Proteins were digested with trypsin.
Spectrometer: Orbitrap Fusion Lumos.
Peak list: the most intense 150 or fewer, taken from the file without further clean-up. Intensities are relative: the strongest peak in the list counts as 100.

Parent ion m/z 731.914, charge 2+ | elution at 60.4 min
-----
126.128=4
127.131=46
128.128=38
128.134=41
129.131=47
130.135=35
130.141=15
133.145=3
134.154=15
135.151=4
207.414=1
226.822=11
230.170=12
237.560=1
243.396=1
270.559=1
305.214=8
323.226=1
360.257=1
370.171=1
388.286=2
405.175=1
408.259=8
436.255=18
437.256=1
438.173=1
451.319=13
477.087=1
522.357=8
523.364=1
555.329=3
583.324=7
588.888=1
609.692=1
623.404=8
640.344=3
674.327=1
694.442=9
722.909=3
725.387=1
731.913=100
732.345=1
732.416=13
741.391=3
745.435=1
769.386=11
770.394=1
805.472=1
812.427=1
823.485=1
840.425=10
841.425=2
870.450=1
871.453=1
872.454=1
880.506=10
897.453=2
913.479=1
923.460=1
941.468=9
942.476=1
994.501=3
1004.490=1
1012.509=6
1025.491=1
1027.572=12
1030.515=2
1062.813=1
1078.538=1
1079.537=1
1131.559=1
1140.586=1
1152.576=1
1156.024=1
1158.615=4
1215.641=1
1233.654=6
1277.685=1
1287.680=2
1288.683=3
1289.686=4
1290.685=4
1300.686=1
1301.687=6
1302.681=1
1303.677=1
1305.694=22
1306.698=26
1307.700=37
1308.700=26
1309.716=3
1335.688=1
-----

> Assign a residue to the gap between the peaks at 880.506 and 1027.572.
A gap of 147.066 fits phenylalanine (F), residue mass 147.068.

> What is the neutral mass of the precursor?
1461.813 Da, the result of (m/z minus 1.00728) times 2.

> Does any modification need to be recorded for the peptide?
Yes, it is modified: a TMTpro tag on the N-terminus and a TMTpro tag on K8.

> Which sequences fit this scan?
1) [TMTpro]-MFGEATAK[TMTpro]	confident, 99%

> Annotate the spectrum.
126.128	tag reporter
127.131	tag reporter
128.128	tag reporter
128.134	tag reporter
129.131	tag reporter
130.135	tag reporter
130.141	tag reporter
133.145	tag reporter
134.154	tag reporter
135.151	tag reporter
305.214	cleaved tag
405.175	internal FGEA
408.259	a1+
436.255	b1+
437.256	b1+ 13C
451.319	y1+
522.357	y2+
523.364	y2+ 13C
555.329	a2+
583.324	b2+
623.404	y3+
640.344	b3+
694.442	y4+
722.909	prec-H2O++
731.913	prec++
732.416	prec++ 13C
741.391	a4+
769.386	b4+
770.394	b4+ 13C
805.472	y5-H2O+
812.427	a5+
823.485	y5+
840.425	b5+
841.425	b5+ 13C
880.506	y6+
913.479	a6+
923.460	b6-H2O+
941.468	b6+
942.476	b6+ 13C
994.501	b7-H2O+
1012.509	b7+
1027.572	y7+

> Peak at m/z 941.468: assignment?
Peak m/z 941.468 -> b6+: the first 6 residues (MFGEAT), charge 1+.

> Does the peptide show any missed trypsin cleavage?
Zero missed sites.